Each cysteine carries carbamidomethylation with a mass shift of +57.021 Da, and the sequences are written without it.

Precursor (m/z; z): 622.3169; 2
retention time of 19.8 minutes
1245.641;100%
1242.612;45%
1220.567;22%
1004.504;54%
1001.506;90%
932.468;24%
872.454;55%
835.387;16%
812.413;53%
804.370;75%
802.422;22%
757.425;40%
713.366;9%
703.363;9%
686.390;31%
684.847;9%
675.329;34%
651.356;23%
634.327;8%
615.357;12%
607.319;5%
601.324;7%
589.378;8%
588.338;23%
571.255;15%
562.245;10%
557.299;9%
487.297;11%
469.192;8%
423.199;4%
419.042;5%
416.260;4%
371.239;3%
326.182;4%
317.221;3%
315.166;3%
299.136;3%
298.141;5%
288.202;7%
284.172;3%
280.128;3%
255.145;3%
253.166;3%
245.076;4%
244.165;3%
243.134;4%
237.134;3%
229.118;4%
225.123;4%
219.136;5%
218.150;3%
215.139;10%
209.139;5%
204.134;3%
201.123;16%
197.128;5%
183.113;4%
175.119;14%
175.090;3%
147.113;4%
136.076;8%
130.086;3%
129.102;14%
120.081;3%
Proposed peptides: {"ELEDAAQALQR": "98%"}
Intensity explained: 28%
Bonds covered: 8 of 10
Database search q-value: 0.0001
From protein: Translation initiation factor eIF2B subunit alpha (CHLRE_16g687518v5, A0A2K3CW67)
Order not fixed by the main ion series: E1-L2, L9-Q10
Peak labels:
y1+ 175.119
a2+ 215.139
b2-H2O+ 225.123
b2+ 243.134
y3+ 416.260
b4-H2O+ 469.192
y4+ 487.297
y5+ 615.357
y6+ 686.390
y7+ 757.425
y8+ 872.454
y9+ 1001.506

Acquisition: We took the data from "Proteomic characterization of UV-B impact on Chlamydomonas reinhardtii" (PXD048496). The sample analysed here came from Chlamydomonas reinhardtii. Conditions of this sample: material: cells, membrane-enriched pellet; treatment: UV-B; time: 16 h; medium: High Salt Medium. Digestion: trypsin. Mass spectrometer: Q Exactive HF.